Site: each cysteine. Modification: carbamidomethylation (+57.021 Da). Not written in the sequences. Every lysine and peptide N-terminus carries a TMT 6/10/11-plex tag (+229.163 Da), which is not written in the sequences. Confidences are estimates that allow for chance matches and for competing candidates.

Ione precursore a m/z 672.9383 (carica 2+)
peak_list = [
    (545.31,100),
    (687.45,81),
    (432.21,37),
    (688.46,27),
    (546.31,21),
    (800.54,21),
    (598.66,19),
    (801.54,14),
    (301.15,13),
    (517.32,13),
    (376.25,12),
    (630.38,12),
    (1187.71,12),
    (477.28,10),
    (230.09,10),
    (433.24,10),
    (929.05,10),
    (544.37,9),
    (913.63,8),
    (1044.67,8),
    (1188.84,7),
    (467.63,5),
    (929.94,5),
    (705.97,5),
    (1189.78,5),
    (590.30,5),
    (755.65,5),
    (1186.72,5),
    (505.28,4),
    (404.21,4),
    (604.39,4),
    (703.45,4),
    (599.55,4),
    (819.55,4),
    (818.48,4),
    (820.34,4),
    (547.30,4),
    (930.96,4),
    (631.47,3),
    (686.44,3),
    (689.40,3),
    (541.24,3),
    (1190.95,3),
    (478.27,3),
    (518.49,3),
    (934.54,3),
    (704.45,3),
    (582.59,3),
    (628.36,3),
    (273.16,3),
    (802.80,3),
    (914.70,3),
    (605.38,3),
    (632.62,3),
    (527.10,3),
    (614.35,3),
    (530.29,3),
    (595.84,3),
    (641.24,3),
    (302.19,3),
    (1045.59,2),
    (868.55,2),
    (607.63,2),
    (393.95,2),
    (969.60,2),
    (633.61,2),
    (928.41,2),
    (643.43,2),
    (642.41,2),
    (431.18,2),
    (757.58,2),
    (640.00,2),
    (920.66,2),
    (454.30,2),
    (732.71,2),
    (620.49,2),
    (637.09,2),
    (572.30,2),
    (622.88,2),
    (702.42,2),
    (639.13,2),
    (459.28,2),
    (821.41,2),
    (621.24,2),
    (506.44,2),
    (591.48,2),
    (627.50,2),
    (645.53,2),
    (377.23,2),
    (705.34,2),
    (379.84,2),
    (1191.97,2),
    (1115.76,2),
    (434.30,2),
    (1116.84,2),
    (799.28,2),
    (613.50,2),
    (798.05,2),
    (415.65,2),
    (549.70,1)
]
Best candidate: AMIIPLTK
Conf.: 99%
Modified residues: only the fixed ones
Elemental formula: C57[13C]8H115N11[15N]2O14S
Mass error: +0.3 ppm
Bonds covered: 7 of 7
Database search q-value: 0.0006
Observed mass: 1343.862 Da
Residues the ladder does not order: none
Assignments:
- 273.16: a1
- 301.15: b1
- 376.25: y1
- 377.23: y1 isotope
- 404.21: a2
- 432.21: b2
- 433.24: b2 isotope
- 477.28: y2
- 478.27: y2 isotope
- 517.32: a3
- 545.31: b3
- 546.31: b3 isotope
- 590.30: y3
- 591.48: y3 isotope
- 630.38: a4
- 687.45: y4
- 688.46: y4 isotope
- 800.54: y5
- 868.55: b6
- 913.63: y6
- 914.70: y6 isotope
- 969.60: b7
- 1044.67: y7
- 1045.59: y7 isotope

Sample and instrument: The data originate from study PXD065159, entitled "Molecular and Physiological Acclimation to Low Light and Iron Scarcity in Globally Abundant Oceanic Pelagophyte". The sample was sourced from Pelagomonas calceolata. Conditions of this sample: strain: CCMP1756; material: cells; medium: Aquil synthetic seawater; mixed conditions: iron replete, deplete and resupply at high and low light, day and night, plus pooled reference; fraction: 4. The protease used was trypsin. Precursors were fragmented using CID; instrument: LTQ Orbitrap Velos. MS2 resolution: low (0.5 m/z tolerance).